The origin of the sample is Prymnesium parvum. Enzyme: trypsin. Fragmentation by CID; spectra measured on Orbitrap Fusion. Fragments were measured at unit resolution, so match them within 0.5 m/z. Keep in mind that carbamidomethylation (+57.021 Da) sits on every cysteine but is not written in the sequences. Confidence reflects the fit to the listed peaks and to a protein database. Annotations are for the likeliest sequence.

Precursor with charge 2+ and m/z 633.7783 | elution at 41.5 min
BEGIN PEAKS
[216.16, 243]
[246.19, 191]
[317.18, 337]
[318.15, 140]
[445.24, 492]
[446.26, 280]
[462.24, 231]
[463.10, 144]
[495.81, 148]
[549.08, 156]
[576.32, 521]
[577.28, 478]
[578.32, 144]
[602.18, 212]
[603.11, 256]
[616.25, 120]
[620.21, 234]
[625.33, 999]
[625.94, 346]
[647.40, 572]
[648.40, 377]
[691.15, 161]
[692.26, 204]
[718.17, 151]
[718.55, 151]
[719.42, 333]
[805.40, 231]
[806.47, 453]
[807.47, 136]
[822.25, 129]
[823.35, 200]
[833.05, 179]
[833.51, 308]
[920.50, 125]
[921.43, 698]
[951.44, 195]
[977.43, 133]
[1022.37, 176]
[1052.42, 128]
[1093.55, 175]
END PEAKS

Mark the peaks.
246.19 = y2 +AR; 317.18 = y3 +A; 445.24 = y4 +Q; 576.32 = y5 +M; 647.40 = y6 +A; 805.40 = y8 +SA; 920.50 = y9 +D; 216.16 = b3 +SGA; 462.24 = b5 +MD; 549.08 = b6 +S; 620.21 = b7 +A; 691.15 = b8 +A; 822.25 = b9 +M; 602.18 = b7-H2O

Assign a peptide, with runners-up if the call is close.
SGAMDSAAMQAAR
Probability: 99%
Runners-up: none found